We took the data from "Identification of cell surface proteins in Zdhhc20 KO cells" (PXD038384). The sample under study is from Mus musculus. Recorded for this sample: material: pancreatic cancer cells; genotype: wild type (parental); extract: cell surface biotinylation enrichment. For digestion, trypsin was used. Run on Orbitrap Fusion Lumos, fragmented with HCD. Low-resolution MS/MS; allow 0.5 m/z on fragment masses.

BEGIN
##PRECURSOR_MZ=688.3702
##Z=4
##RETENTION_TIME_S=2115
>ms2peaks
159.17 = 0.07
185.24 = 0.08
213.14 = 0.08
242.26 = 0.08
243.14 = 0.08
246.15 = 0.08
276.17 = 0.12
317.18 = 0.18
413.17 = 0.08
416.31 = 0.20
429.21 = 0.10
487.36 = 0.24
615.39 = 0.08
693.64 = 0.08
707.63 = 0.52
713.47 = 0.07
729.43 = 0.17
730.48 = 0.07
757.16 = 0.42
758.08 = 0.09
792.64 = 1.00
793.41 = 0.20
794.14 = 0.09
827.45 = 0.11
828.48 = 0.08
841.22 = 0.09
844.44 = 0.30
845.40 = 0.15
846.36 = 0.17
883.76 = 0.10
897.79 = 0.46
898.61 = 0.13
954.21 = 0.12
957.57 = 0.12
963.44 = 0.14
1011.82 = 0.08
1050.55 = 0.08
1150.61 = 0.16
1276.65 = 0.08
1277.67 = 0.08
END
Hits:
#1 ASFKPAEDLCTLHVAPILDNQAVAVK, 99%
Modifications: none; Elemental formula: C123H200N32O37S; Precursor error: +1.6 ppm; Order not fixed by the main ion series: A1-D8, L9-L12, V25-K26
Peak identities: 246.15 y2, 317.18 y3, 416.31 y4, 487.36 y5, 615.39 y6, 707.63 b13^2, 713.47 b7-H2O, 729.43 y7, 730.48 y7 isotope, 757.16 b14^2, 792.64 b15^2, 827.45 y8-NH3, 841.22 b16^2, 844.44 y8, 845.40 y8 isotope, 846.36 b8, 897.79 b17^2, 954.21 b18^2, 957.57 y9, 1011.82 b19^2, 1276.65 b12, 1277.67 b12 isotope